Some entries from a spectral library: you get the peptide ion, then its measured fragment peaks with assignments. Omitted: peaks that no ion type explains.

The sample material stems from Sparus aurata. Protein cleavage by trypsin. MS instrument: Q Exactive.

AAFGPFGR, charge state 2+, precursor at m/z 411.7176
70.0655 7 immonium P
112.0867 1 immonium R-NH3
115.0864 10 a2
120.0805 100 immonium F
143.0809 6 b2
175.1182 5 y1
177.1016 2 FG-CO internal
205.0963 2 FG internal
238.6333 10 y4^2
245.1299 3 PF internal
379.2073 2 y3
476.2596 7 y4
533.2808 13 y5
680.3478 6 y6
How sure: 99%

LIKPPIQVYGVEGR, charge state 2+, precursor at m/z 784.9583
136.0754 13 immonium Y
175.1186 7 y1
199.1800 14 a2
232.1398 7 y2
559.3019 8 y10^2
607.8283 100 y11^2
671.8756 13 y12^2
672.3761 14 y12^2+i
680.3334 6 y6
907.4625 8 y8
1117.5978 17 y10
1214.6503 54 y11
How sure: 99%

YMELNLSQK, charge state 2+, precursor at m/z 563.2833
84.0446 19 immonium E-H2O
84.0810 23 immonium K-NH3
86.0966 82 immonium L/I
101.0709 26 immonium Q
102.0549 14 immonium E
104.0527 17 immonium M
129.1017 30 y1-H2O
130.0857 13 y1-NH3
136.0750 100 immonium Y
147.1120 27 y1
201.1223 9 LS internal
216.0966 8 SQ internal
228.1330 12 LN internal
267.1147 84 a2
275.1701 9 y2
295.1096 17 b2
357.1741 9 ELN internal
362.2012 25 y3
475.2854 9 y4
589.3276 15 y5
702.4105 21 y6
831.4539 39 y7
962.4916 14 y8
How sure: 99%

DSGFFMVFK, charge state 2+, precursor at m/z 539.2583
84.0810 33 immonium K-NH3
88.0394 18 a1
104.0527 18 immonium M
120.0804 100 immonium F
129.1017 35 y1-H2O
130.0858 23 y1-NH3
147.1121 36 y1
175.0705 48 a2
185.0549 20 b2-H2O
203.0652 16 b2
242.0758 19 b3-H2O
279.1145 8 FM internal
294.1798 37 y2
352.1636 14 GFF internal
378.1823 7 FMV internal
393.2470 11 y3
524.2874 13 y4
671.3548 23 y5
875.4427 11 y7
How sure: 99%

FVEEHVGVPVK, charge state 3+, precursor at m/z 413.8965
102.0549 11 immonium E
110.0711 26 immonium H
120.0805 100 immonium F
129.1018 40 y1-H2O
130.0858 31 y1-NH3
147.1121 47 y1
219.1481 21 a2
246.1800 10 y2
343.2322 17 y3
368.2274 6 y7^2
499.3242 6 y5
598.3900 5 y6
How sure: 99%